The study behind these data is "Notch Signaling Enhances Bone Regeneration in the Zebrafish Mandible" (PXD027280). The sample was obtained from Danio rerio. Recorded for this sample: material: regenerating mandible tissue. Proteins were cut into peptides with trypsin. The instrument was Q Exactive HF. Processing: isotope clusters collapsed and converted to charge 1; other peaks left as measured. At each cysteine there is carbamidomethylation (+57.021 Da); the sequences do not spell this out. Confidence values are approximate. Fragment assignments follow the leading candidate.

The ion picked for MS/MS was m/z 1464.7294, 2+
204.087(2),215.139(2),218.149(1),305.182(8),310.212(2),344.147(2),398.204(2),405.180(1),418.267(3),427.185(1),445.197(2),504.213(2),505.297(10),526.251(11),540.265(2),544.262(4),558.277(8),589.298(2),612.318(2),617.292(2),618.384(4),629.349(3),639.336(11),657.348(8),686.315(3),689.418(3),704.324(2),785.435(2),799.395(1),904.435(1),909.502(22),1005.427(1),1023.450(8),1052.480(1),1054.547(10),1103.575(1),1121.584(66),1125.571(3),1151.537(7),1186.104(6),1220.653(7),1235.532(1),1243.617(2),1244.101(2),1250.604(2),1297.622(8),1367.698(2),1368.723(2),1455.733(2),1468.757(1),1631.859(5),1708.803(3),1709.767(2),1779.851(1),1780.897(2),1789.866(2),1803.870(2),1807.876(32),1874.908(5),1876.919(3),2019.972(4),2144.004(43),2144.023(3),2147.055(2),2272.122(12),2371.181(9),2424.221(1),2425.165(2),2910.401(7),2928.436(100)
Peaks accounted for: 218.149 [y2], 305.182 [y3], 418.267 [y4], 505.297 [y5], 618.384 [y6], 689.418 [y7], 909.502 [y9], 1121.584 [y11], 1220.653 [y12], 1367.698 [y13], 1468.757 [y14], 1631.859 [y15], 1803.870 [y17], 1874.908 [y18], 2144.023 [y21], 2272.122 [y22], 2371.181 [y23], 1186.104 [y23 2+], 1243.617 [y24 2+], 215.139 [b2], 558.277 [b5], 657.348 [b6], 785.435 [b7], 1054.547 [b10], 1125.571 [b11], 1297.622 [b13], 1708.803 [b16], 1807.876 [b17], 904.435 [b17 2+], 2019.972 [b19], 1103.575 [y11-H2O], 310.212 [b3-H2O], 540.265 [b5-H2O], 639.336 [b6-H2O], 1789.866 [b17-H2O], 629.349 [a6], 1455.733 [precursor-H2O 2+], 2928.436 [precursor], 344.147 [internal IDD], 398.204 [internal KPGD], 445.197 [internal TIDD], 504.213 [internal PDGYA], 617.292 [internal PDGYAL]
Likeliest peptide: LTIDDVKPGDAGDYTFVPDGYALSISAK 0.99
Monoisotopic mass: 2927.4440 Da
Precursor mass error: +0.1 ppm
From protein: Myosin-binding protein C, fast-type (mybpc2b, A0A8M1N4T5)
Location: 459-486
Taxon: Danio rerio
Observed mass: 2927.444 Da